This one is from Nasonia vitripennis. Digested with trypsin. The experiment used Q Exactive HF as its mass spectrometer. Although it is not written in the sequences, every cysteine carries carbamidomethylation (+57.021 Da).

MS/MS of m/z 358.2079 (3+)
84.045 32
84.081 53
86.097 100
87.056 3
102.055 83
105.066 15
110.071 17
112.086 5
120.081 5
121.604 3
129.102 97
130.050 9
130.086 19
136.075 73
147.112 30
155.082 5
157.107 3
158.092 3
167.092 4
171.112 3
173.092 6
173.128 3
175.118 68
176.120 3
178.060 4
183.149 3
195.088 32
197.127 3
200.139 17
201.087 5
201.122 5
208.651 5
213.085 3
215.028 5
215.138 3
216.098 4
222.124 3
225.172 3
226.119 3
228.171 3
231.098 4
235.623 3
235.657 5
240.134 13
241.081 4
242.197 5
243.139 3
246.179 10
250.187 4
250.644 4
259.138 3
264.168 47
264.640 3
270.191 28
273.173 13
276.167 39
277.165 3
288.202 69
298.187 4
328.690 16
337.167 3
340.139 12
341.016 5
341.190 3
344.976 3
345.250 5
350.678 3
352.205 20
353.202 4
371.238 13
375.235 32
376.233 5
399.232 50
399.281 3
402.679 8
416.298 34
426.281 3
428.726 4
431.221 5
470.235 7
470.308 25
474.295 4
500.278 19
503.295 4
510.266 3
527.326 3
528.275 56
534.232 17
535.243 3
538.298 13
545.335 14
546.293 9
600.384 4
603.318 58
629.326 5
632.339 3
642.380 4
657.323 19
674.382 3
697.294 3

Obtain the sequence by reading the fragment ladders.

A precursor at m/z 358.2079 with charge 3+ means a neutral mass of 1071.602 Da.

y ladder, read from the C-terminal end, beginning with water plus a proton (19.018):
y1 175.118: +156.100 = R
y2 288.202: +113.084 = L/I
y3 416.298: +128.096 = K
y4 545.335: +129.037 = E
y5 674.382: +129.047 = E
Final y -> MH+: 398.23 = a gap, left open

With a proton (1.007) as the starting point, the b ladder from the N-terminus reads:
b2 270.191: +269.184 = perhaps L/I + R (order unknown)
b3 399.232: +129.041 = E
b4 528.275: +129.043 = E
b5 657.323: +129.048 = E
Spacing between the final b ion and MH+ minus water: 397.28 = a gap, left open

From these steps alone: (269.184 Da)EEEKLR. Read L as L or I.

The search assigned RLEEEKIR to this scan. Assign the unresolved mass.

269.184 Da is RL, whose residues add up to 269.185.
Whole peptide: calculated 1071.604 Da, measured 1071.602.

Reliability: 99%
What each peak is:
84.045,imm E-H2O
84.081,imm K-NH3
86.097,imm L/I
102.055,imm E
112.086,imm R-NH3
157.107,y1-H2O
158.092,y1-NH3
175.118,y1
176.120,y1 iso1
200.139,y3-NH3^2+
208.651,y3^2+
242.197,a2
264.168,y4-H2O^2+
264.640,b4^2+
270.191,b2
273.173,y4^2+
288.202,y2
328.690,y5-H2O^2+
352.205,precursor-H2O^3+
371.238,a3
399.232,b3
416.298,y3
500.278,a4
510.266,b4-H2O
527.326,y4-H2O
528.275,b4
545.335,y4
629.326,a5
657.323,b5
674.382,y5
Probable co-eluting peptide: M[Oxidation]RTEYVTR/3 at m/z 357.85, with y2 276.167, y3 375.235, b4 534.232, y4 538.298, b5 697.294